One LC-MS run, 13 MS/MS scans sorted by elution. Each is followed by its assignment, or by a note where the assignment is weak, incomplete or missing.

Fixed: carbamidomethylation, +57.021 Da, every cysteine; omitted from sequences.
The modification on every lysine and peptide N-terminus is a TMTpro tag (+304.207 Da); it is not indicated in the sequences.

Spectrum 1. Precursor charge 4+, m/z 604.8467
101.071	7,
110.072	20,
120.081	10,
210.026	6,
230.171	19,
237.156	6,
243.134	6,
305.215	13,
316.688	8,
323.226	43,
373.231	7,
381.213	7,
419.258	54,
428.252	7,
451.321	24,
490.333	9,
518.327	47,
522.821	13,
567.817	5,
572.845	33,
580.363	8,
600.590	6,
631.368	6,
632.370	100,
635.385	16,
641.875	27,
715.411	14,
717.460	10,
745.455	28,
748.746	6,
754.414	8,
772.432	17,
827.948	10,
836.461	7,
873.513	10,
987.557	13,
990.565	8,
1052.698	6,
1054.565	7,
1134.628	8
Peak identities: nothing assigned
Peptide candidates: no confident match

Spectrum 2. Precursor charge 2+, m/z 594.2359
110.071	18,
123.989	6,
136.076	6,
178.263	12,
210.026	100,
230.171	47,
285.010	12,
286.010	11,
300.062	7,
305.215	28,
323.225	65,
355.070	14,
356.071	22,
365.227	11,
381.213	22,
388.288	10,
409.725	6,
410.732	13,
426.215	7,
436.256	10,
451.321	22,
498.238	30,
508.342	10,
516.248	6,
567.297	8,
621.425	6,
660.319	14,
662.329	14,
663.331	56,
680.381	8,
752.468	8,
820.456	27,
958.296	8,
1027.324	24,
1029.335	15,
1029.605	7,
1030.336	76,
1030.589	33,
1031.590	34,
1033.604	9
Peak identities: nothing assigned
Peptide candidates: no reliable match

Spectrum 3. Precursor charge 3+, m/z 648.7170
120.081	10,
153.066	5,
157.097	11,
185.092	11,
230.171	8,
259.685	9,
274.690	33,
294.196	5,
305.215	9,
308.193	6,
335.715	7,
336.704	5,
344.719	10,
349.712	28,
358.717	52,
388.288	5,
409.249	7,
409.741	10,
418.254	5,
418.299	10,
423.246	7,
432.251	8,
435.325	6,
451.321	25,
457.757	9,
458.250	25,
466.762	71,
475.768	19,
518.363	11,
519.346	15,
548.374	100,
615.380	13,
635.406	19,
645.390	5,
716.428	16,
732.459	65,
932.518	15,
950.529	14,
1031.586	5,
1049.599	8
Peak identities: nothing assigned
Peptide candidates: no confident match

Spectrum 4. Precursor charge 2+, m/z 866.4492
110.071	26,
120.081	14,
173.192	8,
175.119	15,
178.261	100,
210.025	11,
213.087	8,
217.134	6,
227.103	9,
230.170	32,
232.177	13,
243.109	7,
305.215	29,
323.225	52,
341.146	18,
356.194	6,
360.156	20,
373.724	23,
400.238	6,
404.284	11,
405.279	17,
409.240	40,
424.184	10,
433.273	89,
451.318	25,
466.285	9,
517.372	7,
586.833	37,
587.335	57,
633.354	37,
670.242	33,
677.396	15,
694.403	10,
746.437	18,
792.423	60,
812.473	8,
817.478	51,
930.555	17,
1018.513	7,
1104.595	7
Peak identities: nothing assigned
Peptide candidates: not identified

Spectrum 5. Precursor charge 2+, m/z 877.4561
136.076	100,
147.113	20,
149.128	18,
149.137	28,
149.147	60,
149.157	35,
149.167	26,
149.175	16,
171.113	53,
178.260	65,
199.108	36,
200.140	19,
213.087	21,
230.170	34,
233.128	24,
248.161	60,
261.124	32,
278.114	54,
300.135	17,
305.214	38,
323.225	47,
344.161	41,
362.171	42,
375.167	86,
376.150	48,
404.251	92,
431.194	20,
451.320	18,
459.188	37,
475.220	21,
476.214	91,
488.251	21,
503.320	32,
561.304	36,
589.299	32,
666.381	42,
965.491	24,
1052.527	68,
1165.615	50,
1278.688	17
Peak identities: nothing assigned
Peptide candidates: none found

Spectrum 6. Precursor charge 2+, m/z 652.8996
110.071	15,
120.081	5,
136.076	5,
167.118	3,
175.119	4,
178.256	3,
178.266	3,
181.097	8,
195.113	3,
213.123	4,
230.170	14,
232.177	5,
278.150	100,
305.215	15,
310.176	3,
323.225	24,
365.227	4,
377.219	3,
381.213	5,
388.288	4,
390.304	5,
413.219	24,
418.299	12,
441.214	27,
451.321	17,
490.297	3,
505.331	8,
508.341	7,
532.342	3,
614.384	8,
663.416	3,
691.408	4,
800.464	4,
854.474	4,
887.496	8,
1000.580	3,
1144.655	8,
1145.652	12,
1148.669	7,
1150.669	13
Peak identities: nothing assigned
Peptide candidates: unassigned

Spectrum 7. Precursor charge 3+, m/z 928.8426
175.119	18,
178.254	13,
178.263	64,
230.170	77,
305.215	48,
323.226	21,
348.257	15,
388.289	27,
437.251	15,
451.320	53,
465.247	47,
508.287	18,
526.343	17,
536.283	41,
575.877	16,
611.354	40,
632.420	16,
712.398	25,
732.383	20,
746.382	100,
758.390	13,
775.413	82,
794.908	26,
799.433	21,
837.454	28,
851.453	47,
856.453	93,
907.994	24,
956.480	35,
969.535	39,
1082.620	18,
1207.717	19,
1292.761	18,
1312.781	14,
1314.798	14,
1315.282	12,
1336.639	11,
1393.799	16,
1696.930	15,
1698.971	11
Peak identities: nothing assigned
Peptide candidates: unknown

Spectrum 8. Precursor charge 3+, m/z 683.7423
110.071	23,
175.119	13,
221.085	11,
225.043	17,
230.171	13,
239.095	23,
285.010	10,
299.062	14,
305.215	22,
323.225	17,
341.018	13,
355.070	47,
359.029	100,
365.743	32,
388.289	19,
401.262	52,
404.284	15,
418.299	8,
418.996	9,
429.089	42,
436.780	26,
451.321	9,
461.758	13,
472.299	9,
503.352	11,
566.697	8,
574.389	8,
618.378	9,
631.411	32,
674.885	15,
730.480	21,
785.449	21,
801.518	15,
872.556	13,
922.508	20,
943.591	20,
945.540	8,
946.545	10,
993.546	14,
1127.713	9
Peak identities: nothing assigned
Peptide candidates: no confident match

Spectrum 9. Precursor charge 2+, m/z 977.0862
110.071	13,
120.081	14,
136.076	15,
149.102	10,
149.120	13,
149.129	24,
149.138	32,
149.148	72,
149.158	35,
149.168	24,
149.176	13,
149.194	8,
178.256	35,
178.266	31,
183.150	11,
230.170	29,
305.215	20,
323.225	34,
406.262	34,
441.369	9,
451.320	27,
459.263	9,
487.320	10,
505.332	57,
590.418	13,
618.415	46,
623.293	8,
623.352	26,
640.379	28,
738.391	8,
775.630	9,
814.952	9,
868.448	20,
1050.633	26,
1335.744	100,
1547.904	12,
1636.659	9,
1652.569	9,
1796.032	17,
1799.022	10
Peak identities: 1335.744 (y13) | 505.332 (b2) | 618.415 (b3) | 406.262 (b1) | 640.379 (y6) | 623.352 (y6-NH3) | 1050.633 (y10) | 305.215 (cleaved tag) | 590.418 (a3) | 1547.904 (y15) | 487.320 (b2-H2O)
Peptide candidates: {"TVIPGMPTVIPPGLTR": "70%", "something unlisted": "30%"}

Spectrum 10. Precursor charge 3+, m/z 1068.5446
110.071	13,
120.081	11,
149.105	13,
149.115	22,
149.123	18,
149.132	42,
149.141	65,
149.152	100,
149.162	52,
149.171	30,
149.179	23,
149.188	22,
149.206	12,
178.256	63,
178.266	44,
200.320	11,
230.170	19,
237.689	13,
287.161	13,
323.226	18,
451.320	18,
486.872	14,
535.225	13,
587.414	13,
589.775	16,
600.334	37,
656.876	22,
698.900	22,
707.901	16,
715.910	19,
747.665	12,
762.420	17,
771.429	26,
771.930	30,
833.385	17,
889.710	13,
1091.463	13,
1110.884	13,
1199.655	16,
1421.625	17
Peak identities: nothing assigned
Peptide candidates: no confident match

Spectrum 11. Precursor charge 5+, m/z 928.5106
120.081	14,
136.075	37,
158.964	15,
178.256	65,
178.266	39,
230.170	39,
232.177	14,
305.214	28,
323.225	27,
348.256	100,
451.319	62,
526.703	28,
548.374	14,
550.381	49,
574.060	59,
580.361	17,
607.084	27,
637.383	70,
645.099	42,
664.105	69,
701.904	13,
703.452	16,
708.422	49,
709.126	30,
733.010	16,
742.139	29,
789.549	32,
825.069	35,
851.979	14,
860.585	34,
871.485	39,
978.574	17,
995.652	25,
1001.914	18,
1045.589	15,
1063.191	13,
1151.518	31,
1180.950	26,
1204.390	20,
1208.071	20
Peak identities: nothing assigned
Peptide candidates: no peptide assigned

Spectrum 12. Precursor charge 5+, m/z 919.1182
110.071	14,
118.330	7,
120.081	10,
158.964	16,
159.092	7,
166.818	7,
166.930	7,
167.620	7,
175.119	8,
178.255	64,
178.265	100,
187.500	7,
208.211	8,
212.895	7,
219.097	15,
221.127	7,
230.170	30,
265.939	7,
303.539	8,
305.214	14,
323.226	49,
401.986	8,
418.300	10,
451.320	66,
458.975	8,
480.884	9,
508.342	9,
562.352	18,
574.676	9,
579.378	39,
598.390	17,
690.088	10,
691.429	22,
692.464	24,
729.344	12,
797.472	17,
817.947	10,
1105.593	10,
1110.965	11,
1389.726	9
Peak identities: nothing assigned
Peptide candidates: unassigned

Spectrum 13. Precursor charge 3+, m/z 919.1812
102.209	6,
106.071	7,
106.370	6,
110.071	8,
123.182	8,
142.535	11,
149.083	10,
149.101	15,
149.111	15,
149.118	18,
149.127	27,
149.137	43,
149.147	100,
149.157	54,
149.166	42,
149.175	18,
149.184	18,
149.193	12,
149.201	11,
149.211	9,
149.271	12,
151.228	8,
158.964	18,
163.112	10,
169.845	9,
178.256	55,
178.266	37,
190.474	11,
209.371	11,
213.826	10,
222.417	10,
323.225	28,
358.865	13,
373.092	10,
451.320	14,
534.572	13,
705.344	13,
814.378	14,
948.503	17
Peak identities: nothing assigned
Peptide candidates: unknown

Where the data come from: The biological source of the sample is Mus musculus. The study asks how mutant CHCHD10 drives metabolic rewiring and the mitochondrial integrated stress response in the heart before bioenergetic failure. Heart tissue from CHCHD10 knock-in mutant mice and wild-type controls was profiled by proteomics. Experimental condition: material: heart. Proteolysis was carried out with trypsin. Instrument and fragmentation method: Orbitrap Fusion Lumos, HCD.